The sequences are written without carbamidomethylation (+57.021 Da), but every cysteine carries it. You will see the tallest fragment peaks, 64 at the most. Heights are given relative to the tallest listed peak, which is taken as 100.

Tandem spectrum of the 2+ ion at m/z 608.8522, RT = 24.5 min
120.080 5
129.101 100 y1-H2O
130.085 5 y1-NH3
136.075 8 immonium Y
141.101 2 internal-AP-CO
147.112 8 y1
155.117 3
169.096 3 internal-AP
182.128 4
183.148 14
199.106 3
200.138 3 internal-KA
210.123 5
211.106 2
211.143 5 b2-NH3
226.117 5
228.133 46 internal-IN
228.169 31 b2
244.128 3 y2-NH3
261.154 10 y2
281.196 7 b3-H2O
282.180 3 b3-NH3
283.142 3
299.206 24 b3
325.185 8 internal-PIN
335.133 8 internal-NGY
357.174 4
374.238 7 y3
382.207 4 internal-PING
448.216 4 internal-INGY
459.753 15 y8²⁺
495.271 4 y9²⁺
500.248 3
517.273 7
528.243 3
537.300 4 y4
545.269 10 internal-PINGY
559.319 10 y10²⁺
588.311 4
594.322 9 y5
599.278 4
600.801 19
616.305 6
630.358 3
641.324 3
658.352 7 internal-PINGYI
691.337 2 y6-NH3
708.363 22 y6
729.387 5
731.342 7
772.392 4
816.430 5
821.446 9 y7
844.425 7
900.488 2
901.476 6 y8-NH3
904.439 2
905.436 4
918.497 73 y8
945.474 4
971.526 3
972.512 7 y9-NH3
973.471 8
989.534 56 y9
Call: VKAPINGYINK (0.99)
Chemical formula: C56H93N15O15 | Matched intensity: 78% | Bonds covered: 10 of 10 | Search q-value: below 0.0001 | Protein match: Efflux transporter, RND family, MFP subunit (Fjoh_1267, A5FKH6) | Position in protein: 167-177 | Neutral mass: 1215.690 Da | Order not shown by the fragments: none

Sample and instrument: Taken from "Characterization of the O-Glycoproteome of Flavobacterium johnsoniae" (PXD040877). Taxon: Flavobacterium johnsoniae UW101. The sample: strain: UW101; material: soluble fraction; extract: SDS-PAGE gel bands, trypsin digest. Proteins were proteolysed with trypsin. Spectra from Orbitrap Fusion Lumos.